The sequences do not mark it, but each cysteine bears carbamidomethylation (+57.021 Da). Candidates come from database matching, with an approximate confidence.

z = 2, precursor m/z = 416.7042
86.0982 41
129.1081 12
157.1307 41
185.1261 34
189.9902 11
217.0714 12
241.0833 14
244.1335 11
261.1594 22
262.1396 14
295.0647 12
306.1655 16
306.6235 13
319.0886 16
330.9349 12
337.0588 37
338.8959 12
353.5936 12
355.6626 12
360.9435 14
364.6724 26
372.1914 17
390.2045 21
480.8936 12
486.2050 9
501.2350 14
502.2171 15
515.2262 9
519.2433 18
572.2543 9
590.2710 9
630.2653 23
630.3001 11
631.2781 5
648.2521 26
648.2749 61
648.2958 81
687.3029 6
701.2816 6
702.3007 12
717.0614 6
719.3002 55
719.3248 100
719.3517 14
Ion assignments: 86.0982 is imm. L/I | 157.1307 is a2 | 185.1261 is b2 | 244.1335 is y2-NH3 | 261.1594 is y2 | 372.1914 is y3-H2O | 390.2045 is y3 | 501.2350 is y4-H2O | 502.2171 is y4-NH3 | 519.2433 is y4 | 572.2543 is b5 | 630.2653 is y5-H2O | 648.2749 is y5 | 702.3007 is y6-NH3 | 719.3248 is y6
Ranking:
- LAEEENK (prob. 99%)
Molecular formula: C34H57N9O15
Monoisotopic mass: 831.3974 Da
Mass error: -4.3 ppm
Explained intensity: 47%
Backbone bonds with an ion: 5 of 6
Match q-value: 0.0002
Source protein: Peptidyl-prolyl cis-trans isomerase FKBP4 (FKBP4, Q02790)
Location: 418-424
Organism: Homo sapiens

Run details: Sample organism: Homo sapiens. Sample conditions: material: induced pluripotent stem cells; strain: 32R1-P32. The protease used was trypsin. Which instrument? TripleTOF 5600.